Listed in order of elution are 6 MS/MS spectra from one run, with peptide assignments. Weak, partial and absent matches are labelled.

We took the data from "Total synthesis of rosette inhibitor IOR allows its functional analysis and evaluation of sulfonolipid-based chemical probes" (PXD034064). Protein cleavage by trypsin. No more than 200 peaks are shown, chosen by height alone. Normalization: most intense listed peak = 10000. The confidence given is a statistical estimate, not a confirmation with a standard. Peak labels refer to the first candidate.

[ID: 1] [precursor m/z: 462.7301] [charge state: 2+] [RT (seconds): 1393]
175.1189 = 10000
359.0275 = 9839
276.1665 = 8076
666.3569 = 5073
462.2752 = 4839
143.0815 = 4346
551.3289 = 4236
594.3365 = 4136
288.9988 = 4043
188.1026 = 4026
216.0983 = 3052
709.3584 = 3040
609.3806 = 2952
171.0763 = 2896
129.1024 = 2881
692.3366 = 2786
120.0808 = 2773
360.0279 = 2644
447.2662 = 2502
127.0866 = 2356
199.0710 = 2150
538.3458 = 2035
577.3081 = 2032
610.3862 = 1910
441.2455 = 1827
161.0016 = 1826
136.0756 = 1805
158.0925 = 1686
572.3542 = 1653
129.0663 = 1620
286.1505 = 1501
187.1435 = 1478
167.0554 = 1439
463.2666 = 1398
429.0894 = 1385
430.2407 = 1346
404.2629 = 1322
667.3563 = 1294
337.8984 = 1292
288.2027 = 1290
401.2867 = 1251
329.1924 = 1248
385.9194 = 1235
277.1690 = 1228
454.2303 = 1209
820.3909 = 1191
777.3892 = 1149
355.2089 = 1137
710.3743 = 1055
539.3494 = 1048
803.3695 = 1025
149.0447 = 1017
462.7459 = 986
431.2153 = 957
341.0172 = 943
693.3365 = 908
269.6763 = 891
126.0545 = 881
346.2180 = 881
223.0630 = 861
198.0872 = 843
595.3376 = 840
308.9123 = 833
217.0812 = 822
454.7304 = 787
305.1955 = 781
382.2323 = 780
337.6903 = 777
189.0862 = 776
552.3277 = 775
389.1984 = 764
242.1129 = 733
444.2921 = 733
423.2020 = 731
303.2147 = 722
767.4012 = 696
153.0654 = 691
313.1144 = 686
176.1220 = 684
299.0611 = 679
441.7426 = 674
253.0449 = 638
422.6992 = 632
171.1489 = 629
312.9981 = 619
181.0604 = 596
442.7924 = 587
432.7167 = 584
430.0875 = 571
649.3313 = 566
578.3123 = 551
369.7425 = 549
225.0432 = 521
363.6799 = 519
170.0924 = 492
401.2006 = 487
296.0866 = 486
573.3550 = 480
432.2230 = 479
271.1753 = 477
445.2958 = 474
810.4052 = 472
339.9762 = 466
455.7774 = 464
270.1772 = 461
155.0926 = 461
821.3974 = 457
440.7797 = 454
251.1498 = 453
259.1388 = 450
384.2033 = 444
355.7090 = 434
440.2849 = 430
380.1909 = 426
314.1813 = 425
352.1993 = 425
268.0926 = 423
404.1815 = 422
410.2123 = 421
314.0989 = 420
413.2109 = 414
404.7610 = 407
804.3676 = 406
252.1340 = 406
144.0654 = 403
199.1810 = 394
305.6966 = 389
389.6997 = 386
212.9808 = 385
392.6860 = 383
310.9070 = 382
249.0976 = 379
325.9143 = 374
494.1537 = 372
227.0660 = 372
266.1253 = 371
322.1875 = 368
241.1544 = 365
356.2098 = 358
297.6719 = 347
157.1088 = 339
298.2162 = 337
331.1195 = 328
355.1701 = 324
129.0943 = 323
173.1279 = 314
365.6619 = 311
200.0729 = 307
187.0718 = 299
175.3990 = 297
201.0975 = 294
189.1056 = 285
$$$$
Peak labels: y(1) (175.1189); y(2) (346.2180); y(3) (447.2662); y(4) (594.3365); y(4)++ (297.6719); y(5) (709.3584); y(6) (810.4052); b(2) (216.0983); b(3) (331.1195); y(1)-H2O (157.1088); y(1)-NH3 (158.0925); y(2)-NH3 (329.1924); y(3)-NH3 (430.2407); y(4)-NH3 (577.3081); y(5)-NH3 (692.3366); b(2)-H2O (198.0872); b(2)-NH3 (199.0710); b(3)-H2O (313.1144); b(3)-NH3 (314.0989); a(2) (188.1026); immonium F (120.0808); y(1) iso1 (176.1220); a(2) iso1 (189.1056); b(2)-NH3 iso1 (200.0729); y(4)-NH3 iso1 (578.3123); y(4) iso1 (595.3376); y(5)-NH3 iso1 (693.3365)
Potential peptides:
#1 NTDFTK(+43.01)R, probability 90%

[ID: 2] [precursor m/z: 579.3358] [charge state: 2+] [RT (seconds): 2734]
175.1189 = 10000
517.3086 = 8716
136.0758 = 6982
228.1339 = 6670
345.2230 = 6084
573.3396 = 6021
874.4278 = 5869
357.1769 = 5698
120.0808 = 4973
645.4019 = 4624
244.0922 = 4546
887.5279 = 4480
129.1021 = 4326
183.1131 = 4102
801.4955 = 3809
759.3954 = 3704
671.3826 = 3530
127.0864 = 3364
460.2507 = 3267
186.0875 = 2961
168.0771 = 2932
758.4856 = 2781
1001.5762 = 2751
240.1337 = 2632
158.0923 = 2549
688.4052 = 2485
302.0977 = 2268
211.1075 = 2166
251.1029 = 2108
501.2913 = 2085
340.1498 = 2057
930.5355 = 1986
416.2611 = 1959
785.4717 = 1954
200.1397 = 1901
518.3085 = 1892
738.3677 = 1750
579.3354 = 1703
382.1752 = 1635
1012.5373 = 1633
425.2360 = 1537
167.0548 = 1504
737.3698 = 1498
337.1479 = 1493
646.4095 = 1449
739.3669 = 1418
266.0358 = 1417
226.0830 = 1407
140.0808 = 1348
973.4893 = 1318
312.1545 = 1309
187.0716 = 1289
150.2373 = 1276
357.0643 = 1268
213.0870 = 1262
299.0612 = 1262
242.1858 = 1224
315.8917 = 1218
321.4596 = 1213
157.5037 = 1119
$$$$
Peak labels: y(1) (175.1189); y(3) (416.2611); y(4) (517.3086); y(5) (688.4052); y(6) (801.4955); y(7) (930.5355); b(2) (228.1339); b(3) (357.1769); y(1)-NH3 (158.0923); y(5)-NH3 (671.3826); b(2)-NH3 (211.1075); b(3)-NH3 (340.1498); a(2) (200.1397); precursor++ (579.3354); y(4) iso1 (518.3085)
Potential peptides:
#1 INELK(+43.01)TQLR, probability 90%

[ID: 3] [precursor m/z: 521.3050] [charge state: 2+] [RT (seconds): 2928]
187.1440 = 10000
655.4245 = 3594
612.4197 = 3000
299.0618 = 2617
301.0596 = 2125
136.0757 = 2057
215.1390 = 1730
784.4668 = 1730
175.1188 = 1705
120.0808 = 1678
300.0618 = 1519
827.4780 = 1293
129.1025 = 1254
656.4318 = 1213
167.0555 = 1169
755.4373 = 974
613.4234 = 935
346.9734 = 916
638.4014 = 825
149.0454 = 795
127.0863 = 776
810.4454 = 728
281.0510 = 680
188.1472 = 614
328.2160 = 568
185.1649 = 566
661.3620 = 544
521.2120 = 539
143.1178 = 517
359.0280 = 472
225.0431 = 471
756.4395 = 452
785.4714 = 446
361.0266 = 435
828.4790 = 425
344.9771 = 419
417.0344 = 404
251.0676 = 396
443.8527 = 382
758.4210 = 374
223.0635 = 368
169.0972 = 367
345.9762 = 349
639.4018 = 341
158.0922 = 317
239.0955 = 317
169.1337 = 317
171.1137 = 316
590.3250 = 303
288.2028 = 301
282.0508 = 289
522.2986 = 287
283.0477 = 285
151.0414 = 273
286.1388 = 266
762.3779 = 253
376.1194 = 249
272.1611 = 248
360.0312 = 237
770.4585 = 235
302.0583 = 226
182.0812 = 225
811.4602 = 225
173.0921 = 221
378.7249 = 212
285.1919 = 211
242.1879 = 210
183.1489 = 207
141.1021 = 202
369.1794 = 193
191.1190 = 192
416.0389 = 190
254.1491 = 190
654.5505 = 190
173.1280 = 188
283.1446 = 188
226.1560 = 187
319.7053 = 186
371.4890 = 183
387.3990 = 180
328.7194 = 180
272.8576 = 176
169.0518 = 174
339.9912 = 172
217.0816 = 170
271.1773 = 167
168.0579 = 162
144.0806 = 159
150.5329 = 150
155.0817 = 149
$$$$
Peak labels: y(1) (175.1188); y(2) (288.2028); y(5) (655.4245); y(5)++ (328.2160); y(6) (770.4585); y(7) (827.4780); b(2) (215.1390); b(3) (272.1611); y(1)-NH3 (158.0922); y(2)-NH3 (271.1773); y(5)-NH3 (638.4014); y(5)-NH3++ (319.7053); y(7)-NH3 (810.4454); b(3)-H2O (254.1491); b(4)-H2O (369.1794); a(2) (187.1440); int(LG-CO) (143.1178); int(LG) (171.1137); int(K(+43.01)I) (285.1919); int(LGD) (286.1388); a(2) iso1 (188.1472); y(5)++ iso1 (328.7194); y(5)-NH3 iso1 (639.4018); y(5) iso1 (656.4318); y(7) iso1 (828.4790)
Potential peptides:
#1 TLGDPVK(+43.01)IR, probability 90%

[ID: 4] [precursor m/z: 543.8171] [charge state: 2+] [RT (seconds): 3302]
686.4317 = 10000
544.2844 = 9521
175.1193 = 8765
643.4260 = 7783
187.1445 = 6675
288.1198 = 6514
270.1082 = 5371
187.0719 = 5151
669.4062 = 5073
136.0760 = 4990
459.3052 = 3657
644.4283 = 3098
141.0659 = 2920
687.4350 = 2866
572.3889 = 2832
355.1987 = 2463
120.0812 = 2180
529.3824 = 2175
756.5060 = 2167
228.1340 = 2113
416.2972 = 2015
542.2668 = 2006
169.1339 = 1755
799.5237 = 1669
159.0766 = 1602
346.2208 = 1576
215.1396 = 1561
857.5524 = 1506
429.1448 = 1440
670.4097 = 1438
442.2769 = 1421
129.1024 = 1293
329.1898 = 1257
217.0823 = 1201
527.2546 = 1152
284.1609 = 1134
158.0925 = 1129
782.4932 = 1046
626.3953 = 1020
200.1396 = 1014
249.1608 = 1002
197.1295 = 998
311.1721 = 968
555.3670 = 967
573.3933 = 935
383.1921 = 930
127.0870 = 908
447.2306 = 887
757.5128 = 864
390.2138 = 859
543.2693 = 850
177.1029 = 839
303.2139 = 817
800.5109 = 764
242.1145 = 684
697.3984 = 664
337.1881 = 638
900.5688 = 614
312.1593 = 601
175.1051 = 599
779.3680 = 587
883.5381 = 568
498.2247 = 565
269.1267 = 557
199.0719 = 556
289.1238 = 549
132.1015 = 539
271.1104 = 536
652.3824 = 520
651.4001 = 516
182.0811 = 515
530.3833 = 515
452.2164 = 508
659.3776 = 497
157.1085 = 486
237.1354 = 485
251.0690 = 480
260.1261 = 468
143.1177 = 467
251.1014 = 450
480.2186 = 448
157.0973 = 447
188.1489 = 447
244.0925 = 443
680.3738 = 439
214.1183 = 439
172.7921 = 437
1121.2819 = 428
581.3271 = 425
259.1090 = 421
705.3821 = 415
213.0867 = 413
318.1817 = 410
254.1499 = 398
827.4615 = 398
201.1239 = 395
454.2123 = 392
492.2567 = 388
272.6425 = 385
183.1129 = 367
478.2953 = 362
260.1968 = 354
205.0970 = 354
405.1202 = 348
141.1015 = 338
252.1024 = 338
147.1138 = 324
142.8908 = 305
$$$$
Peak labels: y(1) (175.1193); y(2) (346.2208); y(3) (459.3052); y(4) (572.3889); y(5) (686.4317); y(6) (799.5237); y(7) (900.5688); b(2) (187.0719); b(3) (288.1198); y(1)-H2O (157.1085); y(1)-NH3 (158.0925); y(3)-NH3 (442.2769); y(4)-NH3 (555.3670); y(5)-NH3 (669.4062); y(6)-NH3 (782.4932); y(7)-NH3 (883.5381); b(3)-H2O (270.1082); b(4)-H2O (383.1921); b(5)-NH3 (498.2247); a(2) (159.0766); a(3) (260.1261); int(TI-CO) (187.1445); int(TI-H2O) (197.1295); int(DT-H2O) (199.0719); int(IN-CO) (200.1396); int(TI) (215.1396); int(DT) (217.0823); int(IN) (228.1340); int(TI-CO) iso1 (188.1489); b(3)-H2O iso1 (271.1104); b(3) iso1 (289.1238); y(4) iso1 (573.3933); y(5)-NH3 iso1 (670.4097); y(5) iso1 (687.4350)
Potential peptides:
#1 ADTINLLK(+43.01)R, probability 90%

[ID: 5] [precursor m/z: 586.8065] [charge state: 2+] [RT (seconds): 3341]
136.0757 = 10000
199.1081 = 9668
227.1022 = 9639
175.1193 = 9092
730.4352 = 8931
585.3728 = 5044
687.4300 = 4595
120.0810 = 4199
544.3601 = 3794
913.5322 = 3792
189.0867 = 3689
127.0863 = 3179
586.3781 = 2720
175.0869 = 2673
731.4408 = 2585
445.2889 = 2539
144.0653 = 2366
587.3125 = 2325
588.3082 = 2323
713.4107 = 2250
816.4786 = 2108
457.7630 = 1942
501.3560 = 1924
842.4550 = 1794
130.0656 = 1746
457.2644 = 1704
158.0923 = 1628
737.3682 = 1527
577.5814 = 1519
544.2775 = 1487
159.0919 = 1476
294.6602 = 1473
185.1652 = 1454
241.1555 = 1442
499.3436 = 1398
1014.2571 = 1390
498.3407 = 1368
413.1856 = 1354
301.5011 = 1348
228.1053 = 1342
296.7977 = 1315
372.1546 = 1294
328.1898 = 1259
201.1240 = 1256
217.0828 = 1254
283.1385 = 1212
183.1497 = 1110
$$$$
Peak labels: y(1) (175.1193); y(3) (445.2889); y(4) (544.3601); y(5) (730.4352); b(2) (217.0828); y(1)-NH3 (158.0923); y(5)-NH3 (713.4107); y(6)-NH3 (842.4550); a(2) (189.0867); int(PEW) (413.1856); immonium W (159.0919); y(5) iso1 (731.4408)
Potential peptides:
#1 DTPEWVVK(+43.01)R, probability 75%

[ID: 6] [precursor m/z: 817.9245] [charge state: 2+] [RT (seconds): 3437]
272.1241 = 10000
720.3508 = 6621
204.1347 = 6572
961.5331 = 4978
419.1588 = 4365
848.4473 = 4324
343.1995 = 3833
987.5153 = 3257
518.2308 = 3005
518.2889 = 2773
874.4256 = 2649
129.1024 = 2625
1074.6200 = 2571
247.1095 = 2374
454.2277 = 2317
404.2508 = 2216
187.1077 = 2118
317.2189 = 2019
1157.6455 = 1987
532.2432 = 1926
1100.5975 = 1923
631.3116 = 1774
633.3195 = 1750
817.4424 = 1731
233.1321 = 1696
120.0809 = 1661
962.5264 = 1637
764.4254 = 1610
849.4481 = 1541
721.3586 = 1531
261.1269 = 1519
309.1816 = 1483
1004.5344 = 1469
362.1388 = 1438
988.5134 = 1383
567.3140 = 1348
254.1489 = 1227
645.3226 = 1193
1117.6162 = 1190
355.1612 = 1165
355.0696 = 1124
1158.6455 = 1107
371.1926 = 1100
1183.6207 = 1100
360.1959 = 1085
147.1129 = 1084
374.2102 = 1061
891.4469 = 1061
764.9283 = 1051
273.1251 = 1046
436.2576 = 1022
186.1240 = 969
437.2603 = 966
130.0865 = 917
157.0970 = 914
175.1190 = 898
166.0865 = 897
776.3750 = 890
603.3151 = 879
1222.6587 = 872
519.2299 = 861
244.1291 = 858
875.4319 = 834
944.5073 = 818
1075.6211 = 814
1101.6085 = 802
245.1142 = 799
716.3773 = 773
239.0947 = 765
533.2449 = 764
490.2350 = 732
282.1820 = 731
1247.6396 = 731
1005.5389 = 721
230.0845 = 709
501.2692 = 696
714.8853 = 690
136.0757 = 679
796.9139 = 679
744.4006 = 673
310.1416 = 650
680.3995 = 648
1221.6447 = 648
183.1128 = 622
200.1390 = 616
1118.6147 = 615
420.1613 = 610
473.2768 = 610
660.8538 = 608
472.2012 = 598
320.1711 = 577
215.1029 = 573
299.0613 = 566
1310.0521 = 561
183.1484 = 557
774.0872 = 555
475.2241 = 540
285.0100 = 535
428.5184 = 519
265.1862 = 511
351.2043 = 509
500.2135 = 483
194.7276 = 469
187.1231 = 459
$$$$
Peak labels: y(1) (147.1129); y(2) (204.1347); y(3) (317.2189); y(4) (404.2508); y(5) (518.2889); y(6) (633.3195); y(7) (720.3508); y(8) (891.4469); y(9) (1004.5344); y(10) (1117.6162); b(2) (157.0970); b(3) (272.1241); b(4) (371.1926); b(5) (518.2308); b(6) (631.3116); b(7) (744.4006); y(1)-NH3 (130.0865); y(2)-H2O (186.1240); y(2)-NH3 (187.1077); y(5)-NH3 (501.2692); y(8)-NH3 (874.4256); y(9)-NH3 (987.5153); y(10)-NH3 (1100.5975); y(11)-NH3 (1247.6396); b(5)-CH4SO (454.2277); b(5)-H2O (500.2135); b(6)-CH4SO (567.3140); b(7)-CH4SO (680.3995); a(2) (129.1024); a(3) (244.1291); a(4) (343.1995); a(5) (490.2350); a(6) (603.3151); int(DV) (215.1029); int(M(+15.99)I-CO) (233.1321); int(VM(+15.99)) (247.1095); int(M(+15.99)I) (261.1269); int(VM(+15.99)I) (360.1959); int(DVM(+15.99)) (362.1388); int(M(+15.99)IL) (374.2102); int(GDVM(+15.99)) (419.1588); int(VM(+15.99)IL) (473.2768); int(DVM(+15.99)I) (475.2241); b(3) iso1 (273.1251); int(GDVM(+15.99)) iso1 (420.1613); b(5) iso1 (519.2299); y(7) iso1 (721.3586); y(8)-NH3 iso1 (875.4319); y(9)-NH3 iso1 (988.5134); y(9) iso1 (1005.5389); y(10)-NH3 iso1 (1101.6085); y(10) iso1 (1118.6147)
Potential peptides:
#1 VGDVM(+15.99)ILK(+43.01)SDNSLGK, probability 90%